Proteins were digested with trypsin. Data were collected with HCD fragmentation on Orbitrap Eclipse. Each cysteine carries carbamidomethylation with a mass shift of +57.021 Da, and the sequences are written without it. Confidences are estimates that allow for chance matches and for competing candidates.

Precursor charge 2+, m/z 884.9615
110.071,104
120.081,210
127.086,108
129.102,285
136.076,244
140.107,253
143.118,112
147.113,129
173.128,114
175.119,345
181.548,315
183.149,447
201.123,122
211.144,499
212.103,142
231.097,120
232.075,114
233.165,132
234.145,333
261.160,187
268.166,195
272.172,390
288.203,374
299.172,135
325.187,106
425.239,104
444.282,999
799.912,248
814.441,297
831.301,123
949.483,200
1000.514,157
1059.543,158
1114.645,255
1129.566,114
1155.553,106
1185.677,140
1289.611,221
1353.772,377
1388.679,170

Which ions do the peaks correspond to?
129.10 [y1-H2O]; 143.12 [a2]; 147.11 [y1]; 234.15 [y2]; 268.17 [b3]; 425.24 [internal-PLVD]; 444.28 [y4]; 799.91 [y15++]; 1059.54 [y10]; 1289.61 [y12]; 1388.68 [y13]

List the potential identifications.
GLPLVDDGGWN[+0.9840]TVPISK
Estimated probability: 0.90

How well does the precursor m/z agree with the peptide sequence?
m/z (calc) = 884.9594; error = +2.3 ppm.

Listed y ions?
y1, y2, y4, y10, y12, y13 and y15.

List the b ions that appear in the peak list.
b3.